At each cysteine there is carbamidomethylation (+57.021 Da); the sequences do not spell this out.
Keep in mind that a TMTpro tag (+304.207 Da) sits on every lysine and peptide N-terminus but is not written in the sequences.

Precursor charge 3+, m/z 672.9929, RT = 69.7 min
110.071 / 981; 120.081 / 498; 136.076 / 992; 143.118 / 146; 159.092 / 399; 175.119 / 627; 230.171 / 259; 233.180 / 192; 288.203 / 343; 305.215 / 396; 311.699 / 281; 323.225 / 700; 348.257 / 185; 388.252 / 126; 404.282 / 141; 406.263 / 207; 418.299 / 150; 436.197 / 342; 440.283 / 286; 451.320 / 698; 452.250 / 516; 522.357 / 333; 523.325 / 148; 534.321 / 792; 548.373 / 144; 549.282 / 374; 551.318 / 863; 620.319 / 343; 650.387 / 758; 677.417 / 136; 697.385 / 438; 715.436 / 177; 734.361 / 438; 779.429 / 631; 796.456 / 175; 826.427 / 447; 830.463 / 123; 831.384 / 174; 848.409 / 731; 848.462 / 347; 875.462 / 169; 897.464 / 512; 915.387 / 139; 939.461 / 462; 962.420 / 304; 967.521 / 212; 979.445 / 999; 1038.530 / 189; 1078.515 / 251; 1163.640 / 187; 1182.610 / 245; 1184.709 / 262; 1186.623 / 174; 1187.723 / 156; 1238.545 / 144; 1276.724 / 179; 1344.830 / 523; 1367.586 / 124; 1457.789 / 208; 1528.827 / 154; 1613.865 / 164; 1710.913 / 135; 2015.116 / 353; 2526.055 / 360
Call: M[Oxidation]VVECVMNNAICTR - high
Elemental formula: C75[13C]7H142N22[15N]2O26S4 | Error: -0.8 ppm | Source protein: Fatty acid-binding protein 5 (Fabp5, P55053) | Residues: 116-129 | Measured neutral mass: 2015.957 Da
Peak annotations:
mz,ion
175.119,y1
305.215,whole tag
436.197,y3
452.250,b1
523.325,a2
549.282,y4
551.318,b2
620.319,y5
650.387,b3
715.436,b4-CH4SO
734.361,y6
779.429,b4
831.384,y7-NH3
848.409,y7
875.462,b5-CH4SO
939.461,b5
962.420,y8-NH3
979.445,y8
1038.530,b6
1078.515,y9
1238.545,y10
1367.586,y11

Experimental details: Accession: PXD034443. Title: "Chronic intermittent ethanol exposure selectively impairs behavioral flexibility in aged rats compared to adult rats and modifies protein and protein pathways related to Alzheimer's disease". In terms of species, the sample is from Rattus norvegicus. The protease here was trypsin. The instrument was Q Exactive HF.